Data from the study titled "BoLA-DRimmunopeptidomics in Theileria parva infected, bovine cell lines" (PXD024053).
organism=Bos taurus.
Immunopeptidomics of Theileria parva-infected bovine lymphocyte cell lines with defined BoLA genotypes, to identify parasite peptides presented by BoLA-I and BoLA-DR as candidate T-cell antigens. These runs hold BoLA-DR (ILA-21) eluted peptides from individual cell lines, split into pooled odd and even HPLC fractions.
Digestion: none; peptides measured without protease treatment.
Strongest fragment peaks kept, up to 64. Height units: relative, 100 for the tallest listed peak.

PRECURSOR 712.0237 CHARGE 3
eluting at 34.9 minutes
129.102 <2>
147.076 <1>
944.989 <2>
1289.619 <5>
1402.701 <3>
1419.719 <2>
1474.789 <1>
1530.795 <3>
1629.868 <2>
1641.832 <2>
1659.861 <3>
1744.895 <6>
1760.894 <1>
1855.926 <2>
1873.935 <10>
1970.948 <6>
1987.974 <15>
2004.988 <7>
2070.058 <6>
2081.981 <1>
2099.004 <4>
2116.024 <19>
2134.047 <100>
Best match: EQERFIRQSDLKVDENQ [secure]
Modified residues: none; Chemical formula: C89H144N28O33; Bond coverage: 8 of 16; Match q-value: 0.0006; From protein: Multidrug resistance-associated protein 1 (ABCC1, Q8HXQ5); Location: 1169-1185; Stretches of unproven order: Q2-D10
Explained peaks:
129.102 <2> "none"
147.076 <1> "y1"
944.989 <2> "none"
1289.619 <5> "b10"
1402.701 <3> "b11"
1419.719 <2> "none"
1474.789 <1> "none"
1530.795 <3> "b12"
1629.868 <2> "b13"
1641.832 <2> "none"
1659.861 <3> "none"
1744.895 <6> "b14"
1760.894 <1> "none"
1855.926 <2> "b15-H2O"
1873.935 <10> "b15"
1970.948 <6> "b16-NH3"
1987.974 <15> "b16"
2004.988 <7> "y16"
2070.058 <6> "none"
2081.981 <1> "none"
2099.004 <4> "none"
2116.024 <19> "none"
2134.047 <100> "parent"